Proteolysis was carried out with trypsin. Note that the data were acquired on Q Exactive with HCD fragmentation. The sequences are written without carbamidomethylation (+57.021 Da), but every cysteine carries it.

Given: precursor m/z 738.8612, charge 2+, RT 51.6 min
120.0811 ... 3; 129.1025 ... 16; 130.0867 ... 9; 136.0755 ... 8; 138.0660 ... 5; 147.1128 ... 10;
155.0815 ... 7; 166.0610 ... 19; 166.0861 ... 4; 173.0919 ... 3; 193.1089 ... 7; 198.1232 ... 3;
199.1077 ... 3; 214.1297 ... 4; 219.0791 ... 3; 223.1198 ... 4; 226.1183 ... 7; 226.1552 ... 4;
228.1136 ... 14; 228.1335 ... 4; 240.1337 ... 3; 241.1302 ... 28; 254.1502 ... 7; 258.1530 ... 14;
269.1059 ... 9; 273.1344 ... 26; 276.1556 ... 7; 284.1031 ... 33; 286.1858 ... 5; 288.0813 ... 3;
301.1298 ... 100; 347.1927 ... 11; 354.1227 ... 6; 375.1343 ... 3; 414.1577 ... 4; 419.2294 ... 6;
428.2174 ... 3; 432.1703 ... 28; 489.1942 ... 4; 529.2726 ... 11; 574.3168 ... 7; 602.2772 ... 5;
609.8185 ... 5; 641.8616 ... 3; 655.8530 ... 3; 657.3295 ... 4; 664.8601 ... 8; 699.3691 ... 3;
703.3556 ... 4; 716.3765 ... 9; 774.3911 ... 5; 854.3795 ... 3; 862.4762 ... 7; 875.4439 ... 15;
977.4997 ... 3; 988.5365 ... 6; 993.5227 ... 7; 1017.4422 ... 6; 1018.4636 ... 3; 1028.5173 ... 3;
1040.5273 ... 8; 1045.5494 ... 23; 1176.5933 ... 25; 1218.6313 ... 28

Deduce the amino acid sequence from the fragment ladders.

Precursor at m/z 738.8612 and 2+, hence neutral mass 1475.708 Da.

y series | from C-terminus | start H2O + H+ (19.018):
y1 147.1128: +128.0950 = K
y2 276.1556: +129.0428 = E
y3 347.1927: +71.0371 = A
y5 574.3168: +227.1241 = perhaps A + R, or L/I + N, or Q + V (order unknown)
y6 703.3556: +129.0388 = E
y7 774.3911: +71.0355 = A
y8 875.4439: +101.0528 = T
y9 988.5365: +113.0926 = L/I
y10 1045.5494: +57.0129 = G
y11 1176.5933: +131.0439 = M
The whole peptide (MH+) lies 300.12 above the last y ion, matching perhaps H + Y, or N + W (order unknown)

The b series goes from the N-terminus, and its starting value is a proton (1.007):
b2 301.1298: +300.1225 = perhaps H + Y, or N + W (order unknown)
b3 432.1703: +131.0405 = M
b4 489.1942: +57.0239 = G
b5 602.2772: +113.0830 = L/I
b(n) 1017.4422: +415.1650 = residues not identified by this step

The complement of y 574.3168 lies 114.04 from b 1017.4422: N
The complement of y 347.1927 lies 113.09 from b 1017.4422: L/I

Together the steps give {300.1225}MGLTAENLAEK, with each open stretch written as its mass. Read L as L or I.

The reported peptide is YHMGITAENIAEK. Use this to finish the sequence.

300.1225 = YH (calculated 300.122)
Whole peptide: calculated 1475.708 Da, measured 1475.708.

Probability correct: 99%
Peak labels:
y1-H2O 129.10
y1-NH3 130.09
imm Y 136.08
y1 147.11
internal TA-H2O 155.08
internal TA 173.09
internal NI 228.13
internal HM 269.11
a2 273.13
y2 276.16
b2 301.13
y3 347.19
b3-H2O 414.16
internal AENI 428.22
b3 432.17
b4 489.19
y5 574.32
b5 602.28
y12++ 657.33
y6 703.36
y7 774.39
y8 875.44
y9 988.54
b9 1017.44
y10-NH3 1028.52
y10 1045.55
y11 1176.59